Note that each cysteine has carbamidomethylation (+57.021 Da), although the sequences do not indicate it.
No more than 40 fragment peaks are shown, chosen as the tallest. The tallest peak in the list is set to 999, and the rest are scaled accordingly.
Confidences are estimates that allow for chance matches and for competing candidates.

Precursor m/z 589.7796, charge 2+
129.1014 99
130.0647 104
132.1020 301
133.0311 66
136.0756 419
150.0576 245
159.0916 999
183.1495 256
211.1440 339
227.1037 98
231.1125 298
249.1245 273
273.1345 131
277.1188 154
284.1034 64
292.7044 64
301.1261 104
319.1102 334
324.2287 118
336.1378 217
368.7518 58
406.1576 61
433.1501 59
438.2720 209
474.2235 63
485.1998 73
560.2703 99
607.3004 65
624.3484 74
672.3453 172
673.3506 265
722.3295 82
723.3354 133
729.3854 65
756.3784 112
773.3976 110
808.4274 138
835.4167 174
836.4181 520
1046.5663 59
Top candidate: EFEPLLNWM
P(correct): 0.99
PTMs: none
Chemical formula: C56H79N11O15S
Precursor mass error: -2.7 ppm
Intensity explained: 38%
Residues the ladder does not order: E1-F2, P4-L6
Assigned peaks:
imm(W): 159.0916
a2: 249.1245
y1: 150.0576
y2: 336.1378
int PLLN: 438.2720
b2: 277.1188
int PLL: 324.2287
y6-NH3: 756.3784
y6: 773.3976
int PLLNW: 624.3484
b4-H2O: 485.1998
b6: 729.3854
b3: 406.1576
y3-NH3: 433.1501

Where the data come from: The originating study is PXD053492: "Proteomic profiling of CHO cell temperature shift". organism=Cricetulus griseus. Cleavage enzyme: trypsin. The measurements used Orbitrap Eclipse as the mass spectrometer and HCD for fragmentation.